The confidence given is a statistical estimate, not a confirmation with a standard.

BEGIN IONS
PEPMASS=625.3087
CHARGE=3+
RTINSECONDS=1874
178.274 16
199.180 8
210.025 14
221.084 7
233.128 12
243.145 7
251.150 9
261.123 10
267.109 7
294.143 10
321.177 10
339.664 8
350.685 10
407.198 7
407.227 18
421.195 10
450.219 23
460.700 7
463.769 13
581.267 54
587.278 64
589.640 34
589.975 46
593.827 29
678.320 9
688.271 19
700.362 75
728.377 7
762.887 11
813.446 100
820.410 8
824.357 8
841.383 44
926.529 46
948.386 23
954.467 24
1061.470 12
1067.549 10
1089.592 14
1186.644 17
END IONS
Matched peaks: internal PY-CO 233.128 | b2 243.145 | internal IH 251.150 | internal PY 261.123 | internal HE 267.109 | y5²⁺ 294.143 | y3 321.177 | y6²⁺ 350.685 | y7²⁺ 407.227 | y4 450.219 | y8²⁺ 463.769 | y5 587.278 | y10²⁺ 593.827 | b6 688.271 | y6 700.362 | y7 813.446 | y8 926.529 | b8 948.386 | b9 1061.470 | y9 1089.592 | y10 1186.644
Proposed sequence: KNC[+57.0215]GP[+15.9949]DPYIIIHESSK (prob. 0.70); else something else (prob. 0.30)

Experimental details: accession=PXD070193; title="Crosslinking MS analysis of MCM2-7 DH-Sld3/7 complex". Sample origin: Saccharomyces cerevisiae. Crosslinking mass spectrometry was used to check the 3D organisation of the phosphorylated MCM2-7 double hexamer bound to Sld3-Sld7, especially the flexible Sld3/7 regions, in support of cryo-EM models. A single BS3-crosslinked preparation was digested and fractionated by size exclusion chromatography, and each fraction was analysed by LC-MS/MS, with some fractions injected twice. Digestion was done with trypsin. Source instrument: Orbitrap Fusion Lumos.